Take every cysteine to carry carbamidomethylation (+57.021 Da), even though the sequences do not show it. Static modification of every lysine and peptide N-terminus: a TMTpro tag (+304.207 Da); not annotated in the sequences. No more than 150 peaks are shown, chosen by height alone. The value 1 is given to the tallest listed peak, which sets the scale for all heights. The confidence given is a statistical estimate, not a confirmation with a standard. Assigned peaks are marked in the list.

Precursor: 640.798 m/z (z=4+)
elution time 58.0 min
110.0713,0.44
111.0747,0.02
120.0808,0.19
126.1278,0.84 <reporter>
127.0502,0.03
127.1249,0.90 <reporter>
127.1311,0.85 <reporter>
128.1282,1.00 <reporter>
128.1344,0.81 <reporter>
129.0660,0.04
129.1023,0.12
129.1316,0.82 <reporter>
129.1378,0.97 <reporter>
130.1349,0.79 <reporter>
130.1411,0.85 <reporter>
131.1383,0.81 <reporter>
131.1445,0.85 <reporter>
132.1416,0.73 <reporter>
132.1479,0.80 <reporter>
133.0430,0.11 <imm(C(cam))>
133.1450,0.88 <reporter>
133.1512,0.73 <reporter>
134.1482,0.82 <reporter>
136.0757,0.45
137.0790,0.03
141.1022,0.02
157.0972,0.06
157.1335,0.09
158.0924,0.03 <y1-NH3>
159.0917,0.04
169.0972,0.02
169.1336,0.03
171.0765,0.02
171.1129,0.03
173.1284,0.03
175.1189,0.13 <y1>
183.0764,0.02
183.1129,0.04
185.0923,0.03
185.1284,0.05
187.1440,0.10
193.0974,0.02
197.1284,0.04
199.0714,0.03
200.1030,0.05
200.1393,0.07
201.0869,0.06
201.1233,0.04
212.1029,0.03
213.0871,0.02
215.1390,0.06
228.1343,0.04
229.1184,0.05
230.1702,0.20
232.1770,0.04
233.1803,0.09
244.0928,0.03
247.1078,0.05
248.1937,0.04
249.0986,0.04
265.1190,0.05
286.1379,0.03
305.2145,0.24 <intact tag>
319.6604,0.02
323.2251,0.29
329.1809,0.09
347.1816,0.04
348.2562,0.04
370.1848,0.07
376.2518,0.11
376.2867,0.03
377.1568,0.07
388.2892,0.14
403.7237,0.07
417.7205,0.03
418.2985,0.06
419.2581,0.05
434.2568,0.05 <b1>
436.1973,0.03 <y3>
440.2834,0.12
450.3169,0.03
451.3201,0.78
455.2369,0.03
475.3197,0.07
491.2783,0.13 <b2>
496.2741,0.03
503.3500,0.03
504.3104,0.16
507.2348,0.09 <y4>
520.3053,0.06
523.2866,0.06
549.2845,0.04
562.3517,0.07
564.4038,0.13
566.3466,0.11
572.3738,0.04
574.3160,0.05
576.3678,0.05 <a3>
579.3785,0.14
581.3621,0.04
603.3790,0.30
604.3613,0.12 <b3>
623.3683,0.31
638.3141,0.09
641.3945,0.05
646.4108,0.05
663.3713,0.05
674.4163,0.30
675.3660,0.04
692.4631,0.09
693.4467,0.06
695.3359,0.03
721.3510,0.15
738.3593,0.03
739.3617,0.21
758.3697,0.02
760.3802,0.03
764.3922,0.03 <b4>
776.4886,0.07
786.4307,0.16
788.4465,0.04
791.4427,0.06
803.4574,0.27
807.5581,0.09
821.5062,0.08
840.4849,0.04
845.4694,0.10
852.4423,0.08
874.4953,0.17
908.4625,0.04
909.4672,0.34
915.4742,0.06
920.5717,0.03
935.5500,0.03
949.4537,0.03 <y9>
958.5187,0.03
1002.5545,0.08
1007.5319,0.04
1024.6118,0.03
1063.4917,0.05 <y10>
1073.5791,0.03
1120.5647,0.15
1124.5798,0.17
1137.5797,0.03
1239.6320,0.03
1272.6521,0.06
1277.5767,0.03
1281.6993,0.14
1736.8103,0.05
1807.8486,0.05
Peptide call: EGICGSCAMNINGGNTLACTR
Match probability: 90%
PTMs: only the fixed ones
Chemical formula: C94[13C]7H171N31[15N]2O36S4
Theoretical neutral mass: 2559.1623 Da
Cleavages seen: 9 of 20
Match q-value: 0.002
Neutral mass: 2559.163 Da
Stretches of unproven order: G5-I11, G13-L17, C19-T20
Another precursor seems to contribute: AM(ox)DTLGVEYGDK, charge 3, m/z 641.67; its peaks: y1 451.3201, b2 523.2866, y2 566.3466, y3 623.3683, b3 638.3141, b4 739.3617, y4 786.4307, b5 852.4423, b6 909.4672, y5 915.4742, b8 1137.5797

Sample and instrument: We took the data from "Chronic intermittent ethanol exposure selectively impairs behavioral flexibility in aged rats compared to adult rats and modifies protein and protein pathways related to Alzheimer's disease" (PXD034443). Taxon: Rattus norvegicus. Sample conditions: material: hippocampus; time: young adult (8 weeks old at start); tmt mix: ethanol gavage and water gavage rats; fraction: 21. The sample was digested using trypsin. The instrument was Q Exactive HF.